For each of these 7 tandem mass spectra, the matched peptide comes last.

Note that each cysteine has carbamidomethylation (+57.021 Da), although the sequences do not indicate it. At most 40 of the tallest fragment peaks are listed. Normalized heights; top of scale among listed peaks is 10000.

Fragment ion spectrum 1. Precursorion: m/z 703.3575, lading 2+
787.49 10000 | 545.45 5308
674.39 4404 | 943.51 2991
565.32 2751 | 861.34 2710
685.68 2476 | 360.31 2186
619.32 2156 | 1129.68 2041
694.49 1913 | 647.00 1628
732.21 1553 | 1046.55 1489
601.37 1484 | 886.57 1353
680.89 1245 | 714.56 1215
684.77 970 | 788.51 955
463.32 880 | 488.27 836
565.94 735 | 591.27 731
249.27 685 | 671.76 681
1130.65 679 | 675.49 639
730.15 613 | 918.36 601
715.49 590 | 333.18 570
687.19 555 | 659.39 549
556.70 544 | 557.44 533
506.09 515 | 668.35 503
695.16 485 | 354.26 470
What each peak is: y3 at 360.31; y4 at 488.27; y5 at 545.45; y6 at 674.39; y7 at 787.49; y8 at 886.57; y9 at 943.51; y11 at 1129.68; y11^2 at 565.32; y12^2 at 647.00; b4 at 463.32; b6 at 619.32; b10 at 1046.55; b6-H2O at 601.37; b7-H2O at 714.56; a2 at 249.27; parent-H2O^2 at 694.49; y6 iso1 at 675.49; b7-H2O iso1 at 715.49; y7 iso1 at 788.51; y11 iso1 at 1130.65
Sequence: IYGEGVIEGQGQR
Confidence: near certain, 99%
Explained intensity: 73%

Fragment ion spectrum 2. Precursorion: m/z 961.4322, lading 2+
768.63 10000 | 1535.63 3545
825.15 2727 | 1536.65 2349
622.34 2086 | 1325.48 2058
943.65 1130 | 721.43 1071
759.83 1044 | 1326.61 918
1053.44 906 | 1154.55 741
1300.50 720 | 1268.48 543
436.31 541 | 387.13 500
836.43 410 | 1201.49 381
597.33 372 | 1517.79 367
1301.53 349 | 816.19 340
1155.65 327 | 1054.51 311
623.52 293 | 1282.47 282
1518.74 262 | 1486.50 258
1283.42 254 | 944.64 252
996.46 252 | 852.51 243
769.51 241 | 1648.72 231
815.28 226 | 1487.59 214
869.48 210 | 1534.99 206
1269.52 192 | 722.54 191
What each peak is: y3 at 436.31; y5 at 622.34; y6 at 721.43; y7 at 836.43; y8 at 996.46; y9 at 1053.44; y10 at 1154.55; y11 at 1268.48; y12 at 1325.48; y14 at 1535.63; y15 at 1648.72; y15^2 at 825.15; b3 at 387.13; b5 at 597.33; b8 at 869.48; b11 at 1201.49; b12 at 1300.50; b14 at 1486.50; y14-H2O at 1517.79; b8-NH3 at 852.51; b12-H2O at 1282.47; y14^2 or b7 at 768.63; y5 iso1 at 623.52; y6 iso1 at 722.54; y9 iso1 at 1054.51; y10 iso1 at 1155.65; y11 iso1 at 1269.52; b12-H2O iso1 at 1283.42; b12 iso1 at 1301.53; y12 iso1 at 1326.61; b14 iso1 at 1487.59; y14 iso1 at 1536.65
Sequence: LCIPIGNTGCDVGETCR
Confidence: near certain, 99%
Explained intensity: 90%

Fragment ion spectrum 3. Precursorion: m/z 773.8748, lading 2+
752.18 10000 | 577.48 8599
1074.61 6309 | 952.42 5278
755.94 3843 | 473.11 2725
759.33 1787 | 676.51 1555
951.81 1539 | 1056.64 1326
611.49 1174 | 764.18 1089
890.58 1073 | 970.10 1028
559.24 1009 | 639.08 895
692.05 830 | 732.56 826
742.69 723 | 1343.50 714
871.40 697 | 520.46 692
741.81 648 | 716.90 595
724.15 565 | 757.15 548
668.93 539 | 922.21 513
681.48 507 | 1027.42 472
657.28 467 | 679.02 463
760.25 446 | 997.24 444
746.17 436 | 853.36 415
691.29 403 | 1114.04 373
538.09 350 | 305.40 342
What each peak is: y3 at 305.40; y5 at 520.46; y6 at 577.48; y7 at 676.51; y9 at 890.58; y11 at 1074.61; y11^2 at 538.09; y12^2 at 611.49; y13^2 at 668.93; b4 at 473.11; b6 at 657.28; b8 at 871.40; b10 at 1027.42; b13 at 1343.50; y6-H2O at 559.24; y8-H2O at 759.33; y11-H2O at 1056.64; b6-H2O at 639.08; b7-H2O at 752.18; b8-H2O at 853.36; b9-H2O at 952.42; y8-H2O iso1 at 760.25
Sequence: (-17.03)-QVDM(+15.99)PSITVGSQTGK
Confidence: near certain, 99%
Explained intensity: 75%

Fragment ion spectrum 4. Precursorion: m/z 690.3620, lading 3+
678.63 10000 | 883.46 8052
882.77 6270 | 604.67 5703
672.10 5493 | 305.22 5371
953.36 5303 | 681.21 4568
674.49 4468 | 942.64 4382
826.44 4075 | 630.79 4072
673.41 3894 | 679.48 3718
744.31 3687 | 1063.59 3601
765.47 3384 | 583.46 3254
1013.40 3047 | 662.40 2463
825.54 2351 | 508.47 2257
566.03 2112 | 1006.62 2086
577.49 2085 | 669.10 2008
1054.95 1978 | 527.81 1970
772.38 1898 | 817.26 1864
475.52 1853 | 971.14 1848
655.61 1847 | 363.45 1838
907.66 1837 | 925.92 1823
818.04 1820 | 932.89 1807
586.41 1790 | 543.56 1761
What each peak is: y3 at 305.22; y7 at 765.47; y12^2 at 630.79; y14^2 at 744.31; y15^2 at 825.54; y17^2 at 942.64; b15^2 at 826.44; b16^2 at 882.77; y6 or y13-H2O^2 at 678.63; y9 or b9 at 1006.62; y10 or b10 at 1063.59
Sequence: ANAYYINPVGIQSM(+15.99)ILSAK
Confidence: near certain, 99%
Explained intensity: 37%

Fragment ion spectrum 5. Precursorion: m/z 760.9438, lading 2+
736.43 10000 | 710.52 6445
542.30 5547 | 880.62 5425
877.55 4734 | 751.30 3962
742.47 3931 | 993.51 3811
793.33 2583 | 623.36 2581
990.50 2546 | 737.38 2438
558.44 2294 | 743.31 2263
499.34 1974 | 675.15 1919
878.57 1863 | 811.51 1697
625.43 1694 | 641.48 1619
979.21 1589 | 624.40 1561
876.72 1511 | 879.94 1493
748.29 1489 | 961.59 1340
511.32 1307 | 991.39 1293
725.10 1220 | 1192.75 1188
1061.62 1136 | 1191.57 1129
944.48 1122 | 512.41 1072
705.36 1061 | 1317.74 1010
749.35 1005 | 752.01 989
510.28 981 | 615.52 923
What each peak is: y6 at 542.30; y8 at 710.52; y10 at 880.62; y11 at 993.51; b7 at 641.48; b9 at 811.51; b15 at 1317.74; b6-H2O at 510.28; b6-NH3 at 511.32; b7-H2O at 623.36; b8-H2O at 736.43; b11-H2O at 961.59; parent-H2O^2 at 752.01; b8-H2O iso1 at 737.38
Sequence: GTGVNVILGPAPGALGK
Confidence: very likely, 90%
Explained intensity: 48%

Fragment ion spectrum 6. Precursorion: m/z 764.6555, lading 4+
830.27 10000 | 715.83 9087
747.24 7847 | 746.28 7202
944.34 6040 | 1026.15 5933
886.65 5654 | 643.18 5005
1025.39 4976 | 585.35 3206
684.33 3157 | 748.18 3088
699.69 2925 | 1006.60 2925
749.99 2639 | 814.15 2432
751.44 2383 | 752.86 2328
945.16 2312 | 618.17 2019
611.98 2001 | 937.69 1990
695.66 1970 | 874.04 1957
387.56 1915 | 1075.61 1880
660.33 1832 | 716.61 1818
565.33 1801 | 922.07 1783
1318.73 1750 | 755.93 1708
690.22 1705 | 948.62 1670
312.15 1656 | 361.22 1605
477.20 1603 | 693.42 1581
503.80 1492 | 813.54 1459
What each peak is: y9^2 at 477.20; y13^2 at 715.83; y15^2 at 830.27; y16^2 at 886.65; y18^2 at 1025.39; y18^3 at 684.33; b6^2 at 312.15; b10 at 1006.60; b10^2 at 503.80; b12^2 at 643.18; b13^2 at 699.69; b15^2 at 813.54
Sequence: KPVVTPDVAVYDIDLFDNTAETIAALHK
Confidence: very likely, 90%
Explained intensity: 40%

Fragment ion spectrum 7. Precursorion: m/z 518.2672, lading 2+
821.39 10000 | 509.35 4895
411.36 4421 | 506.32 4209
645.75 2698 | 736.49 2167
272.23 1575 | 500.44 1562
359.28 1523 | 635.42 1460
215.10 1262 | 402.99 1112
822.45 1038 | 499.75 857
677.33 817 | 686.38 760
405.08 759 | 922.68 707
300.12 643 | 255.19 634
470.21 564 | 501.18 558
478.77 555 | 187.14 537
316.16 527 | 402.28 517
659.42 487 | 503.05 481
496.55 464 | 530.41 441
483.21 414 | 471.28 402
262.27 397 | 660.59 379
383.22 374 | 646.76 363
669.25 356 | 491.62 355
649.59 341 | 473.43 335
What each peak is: y2 at 272.23; y3 at 359.28; y4 at 506.32; y5 at 635.42; y6 at 821.39; y6^2 at 411.36; b2 at 215.10; b4 at 530.41; b5 at 677.33; y2-NH3 at 255.19; b3-H2O at 383.22; b5-H2O at 659.42; a2 at 187.14; a6 at 736.49; parent-H2O^2 at 509.35; y6 iso1 at 822.45
Sequence: ITWEFSPR
Confidence: near certain, 99%
Explained intensity: 69%

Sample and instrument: The sample analysed here came from Verticillium longisporum. Proteolysis: trypsin. Fragmentation by CID; spectra measured on LTQ Orbitrap Velos. Low-resolution MS/MS; allow 0.5 m/z on fragment masses.